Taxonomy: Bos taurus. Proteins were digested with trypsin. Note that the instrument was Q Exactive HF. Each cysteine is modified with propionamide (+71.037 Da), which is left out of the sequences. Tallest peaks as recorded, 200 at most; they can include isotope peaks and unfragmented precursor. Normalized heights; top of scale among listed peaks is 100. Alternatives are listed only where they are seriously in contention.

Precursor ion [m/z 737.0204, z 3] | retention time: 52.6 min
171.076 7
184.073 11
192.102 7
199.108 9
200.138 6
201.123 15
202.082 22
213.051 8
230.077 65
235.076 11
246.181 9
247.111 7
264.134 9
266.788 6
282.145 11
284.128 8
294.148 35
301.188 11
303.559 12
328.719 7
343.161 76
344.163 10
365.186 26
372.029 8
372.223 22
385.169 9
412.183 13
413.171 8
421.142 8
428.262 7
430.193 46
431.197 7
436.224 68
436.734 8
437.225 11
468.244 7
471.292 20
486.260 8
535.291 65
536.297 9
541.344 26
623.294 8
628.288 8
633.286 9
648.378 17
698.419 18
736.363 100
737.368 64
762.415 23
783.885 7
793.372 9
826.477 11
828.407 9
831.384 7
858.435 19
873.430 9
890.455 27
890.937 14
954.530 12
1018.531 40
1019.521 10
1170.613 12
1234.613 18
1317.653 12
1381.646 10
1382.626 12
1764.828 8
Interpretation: NDLSPTTVM(ox)SEGAQNIVAAM(ox)K (99%)
Mods: oxidation on M9 and oxidation on M20; Error: -0.4 ppm; Protein match: Flavin reductase (NADPH) (BLVRB, P52556); Taxon: Bos taurus; Order not fixed by the main ion series: N1-D2, P5-T6, T7-V8, S10-E11, G12-Q14, M20-K21
Matched peaks: 199.108 = int. PT | 201.123 = int. LS | 202.082 = a2 | 213.051 = b2-17 | 230.077 = b2 | 235.076 = int. M(ox)S | 247.111 = int. VM(ox) | 294.148 = y2 | 301.188 = y3-64 | 343.161 = b3 | 344.163 = b3 M+1 | 365.186 = y3 | 372.223 = y4-64 | 412.183 = b4-18 | 413.171 = b4-17 | 430.193 = b4 | 431.197 = b4 M+1 | 436.224 = y4 | 437.225 = y4 M+1 | 471.292 = y5-64 | 535.291 = y5 | 536.297 = y5 M+1 | 628.288 = b6 | 648.378 = y6 | 698.419 = y7-64 | 762.415 = y7 | 826.477 = y8-64 | 828.407 = b8 | 1018.531 = y10 | 1170.613 = y12-64 | 1234.613 = y12 | 1317.653 = y13-64 | 1381.646 = y13